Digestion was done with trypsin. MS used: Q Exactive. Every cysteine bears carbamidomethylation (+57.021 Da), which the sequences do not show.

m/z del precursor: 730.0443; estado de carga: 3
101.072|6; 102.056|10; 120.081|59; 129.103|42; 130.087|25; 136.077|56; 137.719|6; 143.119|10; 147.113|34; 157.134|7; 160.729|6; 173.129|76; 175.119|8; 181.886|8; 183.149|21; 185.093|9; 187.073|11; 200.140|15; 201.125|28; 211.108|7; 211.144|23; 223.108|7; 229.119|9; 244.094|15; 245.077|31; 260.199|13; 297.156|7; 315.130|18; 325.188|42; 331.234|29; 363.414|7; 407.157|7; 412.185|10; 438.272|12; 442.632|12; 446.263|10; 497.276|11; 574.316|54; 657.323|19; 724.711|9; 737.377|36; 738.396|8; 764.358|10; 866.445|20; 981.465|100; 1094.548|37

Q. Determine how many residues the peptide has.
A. The peptide has 21 residues.

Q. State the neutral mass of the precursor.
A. Taking the proton mass 1.00728 off the m/z and then multiplying by 3 gives 2187.111 Da.

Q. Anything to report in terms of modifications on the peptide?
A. No, none to report.

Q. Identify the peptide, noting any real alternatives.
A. SLGNGIDPLNIIDEYGADALK (confidence 99%)

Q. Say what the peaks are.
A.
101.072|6 none; 102.056|10 imm. E; 120.081|59 none; 129.103|42 y1-H2O; 130.087|25 y1-NH3; 136.077|56 imm. Y; 137.719|6 none; 143.119|10 none; 147.113|34 y1; 157.134|7 none; 160.729|6 none; 173.129|76 a2; 175.119|8 none; 181.886|8 none; 183.149|21 internal PL-CO; 185.093|9 none; 187.073|11 internal AD; 200.140|15 none; 201.125|28 b2; 211.108|7 none; 211.144|23 internal PL; 223.108|7 none; 229.119|9 internal ID; 244.094|15 internal GAD; 245.077|31 internal DE; 260.199|13 y2; 297.156|7 none; 315.130|18 internal GADA; 325.188|42 internal PLN; 331.234|29 y3; 363.414|7 none; 407.157|7 internal YGAD; 412.185|10 b5-NH3; 438.272|12 internal PLNI; 442.632|12 none; 446.263|10 y4; 497.276|11 none; 574.316|54 y6; 657.323|19 b7; 724.711|9 none; 737.377|36 y7; 738.396|8 none; 764.358|10 none; 866.445|20 none; 981.465|100 y9; 1094.548|37 y10

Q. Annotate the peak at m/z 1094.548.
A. The signal at m/z 1094.548 is annotated y10: the last 10 residues (IDEYGADALK), charge 1+.